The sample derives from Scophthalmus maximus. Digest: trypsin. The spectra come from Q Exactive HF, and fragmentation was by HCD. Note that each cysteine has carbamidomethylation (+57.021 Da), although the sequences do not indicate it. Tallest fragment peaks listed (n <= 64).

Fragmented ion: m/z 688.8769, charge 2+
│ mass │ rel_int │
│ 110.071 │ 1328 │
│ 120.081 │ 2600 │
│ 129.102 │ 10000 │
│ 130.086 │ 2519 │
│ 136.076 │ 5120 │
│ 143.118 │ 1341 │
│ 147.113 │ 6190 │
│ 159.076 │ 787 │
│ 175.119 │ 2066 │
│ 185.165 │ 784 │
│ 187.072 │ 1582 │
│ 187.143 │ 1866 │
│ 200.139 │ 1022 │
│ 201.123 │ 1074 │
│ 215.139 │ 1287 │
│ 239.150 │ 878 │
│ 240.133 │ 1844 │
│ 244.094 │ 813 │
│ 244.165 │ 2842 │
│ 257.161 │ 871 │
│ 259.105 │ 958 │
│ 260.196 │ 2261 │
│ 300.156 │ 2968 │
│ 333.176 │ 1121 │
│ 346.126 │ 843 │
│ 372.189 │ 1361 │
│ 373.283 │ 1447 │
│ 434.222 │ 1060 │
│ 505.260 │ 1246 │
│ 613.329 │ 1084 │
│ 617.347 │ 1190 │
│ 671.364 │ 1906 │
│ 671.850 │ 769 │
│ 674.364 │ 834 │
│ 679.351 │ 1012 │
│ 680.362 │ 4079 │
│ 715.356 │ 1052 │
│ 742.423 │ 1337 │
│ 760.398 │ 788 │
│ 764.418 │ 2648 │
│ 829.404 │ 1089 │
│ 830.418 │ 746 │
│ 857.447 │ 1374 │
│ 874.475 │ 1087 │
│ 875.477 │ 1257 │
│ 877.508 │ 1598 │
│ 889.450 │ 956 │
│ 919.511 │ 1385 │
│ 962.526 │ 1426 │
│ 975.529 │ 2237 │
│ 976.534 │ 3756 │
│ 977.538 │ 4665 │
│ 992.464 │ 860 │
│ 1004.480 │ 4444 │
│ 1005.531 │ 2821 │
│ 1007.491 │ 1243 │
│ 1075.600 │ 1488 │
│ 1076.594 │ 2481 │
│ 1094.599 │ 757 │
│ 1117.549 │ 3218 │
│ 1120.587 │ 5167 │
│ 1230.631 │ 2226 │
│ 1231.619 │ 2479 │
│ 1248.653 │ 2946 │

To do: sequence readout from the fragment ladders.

From precursor m/z 688.8769 and charge 2+, the neutral mass comes to 1375.739 Da.

y ions: C-terminus first, starting mass water plus a proton (19.018):
y1 147.113: +128.095 = K
y2 260.196: +113.083 = L/I
y3 373.283: +113.087 = L/I
y5 617.347: +244.064 = a gap that may be D + E (this step gives no order)
y6 764.418: +147.071 = F
y7 877.508: +113.090 = L/I
y9 1120.587: +243.079 = a gap that may be D + Q, or E + N (this step gives no order)
y10 1248.653: +128.066 = Q
From the final y ion to the whole peptide (MH+): 128.09 = K

b series, N-terminal end first, starting from the mass of a proton (1.007):
b2 257.161: +256.154 = a gap that may be K + Q (this step gives no order)
b3 372.189: +115.028 = D
b5 613.329: +241.140 = a gap that may be L/I + Q (this step gives no order)
b6 760.398: +147.069 = F
b7 889.450: +129.052 = E
b8 1004.480: +115.030 = D
b9 1117.549: +113.069 = L/I
b10 1230.631: +113.082 = L/I
The last b ion falls 128.10 short of MH+ minus water, which corresponds to K

From b 372.189, y 877.508 and the neutral mass: 128.06 = Q

Peptide match KQDQLFEDLLK; calc. mass 1375.735 Da. The mass differences alone cannot distinguish L from I.

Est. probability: 99%
Peaks accounted for:
147.113 y1
260.196 y2
373.283 y3
617.347 y5
764.418 y6
877.508 y7
1120.587 y9
1248.653 y10
257.161 b2
372.189 b3
613.329 b5
760.398 b6
889.450 b7
1004.480 b8
1117.549 b9
1230.631 b10
129.102 y1-H2O
130.086 y1-NH3
1231.619 y10-NH3
239.150 b2-H2O
240.133 b2-NH3
680.362 p-NH3²⁺
244.094 int(QD)
120.081 Imm-F